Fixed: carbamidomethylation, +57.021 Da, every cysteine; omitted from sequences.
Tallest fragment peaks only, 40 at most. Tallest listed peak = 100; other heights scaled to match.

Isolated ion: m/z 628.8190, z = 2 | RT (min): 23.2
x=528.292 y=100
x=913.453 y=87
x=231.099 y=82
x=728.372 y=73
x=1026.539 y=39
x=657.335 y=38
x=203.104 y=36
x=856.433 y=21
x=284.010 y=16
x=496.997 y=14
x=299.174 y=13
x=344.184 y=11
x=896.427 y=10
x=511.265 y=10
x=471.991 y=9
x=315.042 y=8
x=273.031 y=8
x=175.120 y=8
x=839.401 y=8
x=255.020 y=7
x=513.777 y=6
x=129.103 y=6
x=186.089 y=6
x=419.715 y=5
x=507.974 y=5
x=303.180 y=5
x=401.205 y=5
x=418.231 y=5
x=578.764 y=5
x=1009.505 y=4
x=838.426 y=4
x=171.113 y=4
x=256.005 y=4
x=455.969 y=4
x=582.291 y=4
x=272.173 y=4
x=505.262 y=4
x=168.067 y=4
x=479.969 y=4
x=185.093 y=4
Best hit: TELGQAEPQQR 99%
Mass error: +6.2 ppm
From protein: E3 ubiquitin-protein ligase CBL-C (CBLC, Q9ULV8)
Taxon: Homo sapiens
Neutral mass: 1255.623 Da
Residues whose order the peaks leave open: T1-E2, P8-Q9
Identified fragments: 528.292: y4, 913.453: y8, 231.099: b2, 728.372: y6, 1026.539: y9, 657.335: y5, 203.104: a2, 856.433: y7, 299.174: LGQ internal, 344.184: b3, 896.427: y8-NH3, 511.265: y4-NH3, 175.120: y1, 839.401: y7-NH3, 513.777: y9++, 186.089: GQ internal, 419.715: y7-H2O++, 303.180: y2, 401.205: b4, 1009.505: y9-NH3, 838.426: y7-H2O, 171.113: LG internal, 582.291: b6-H2O, 505.262: y9-NH3++

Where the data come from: Sampled organism(s): Homo sapiens. Note that fragmentation was by HCD.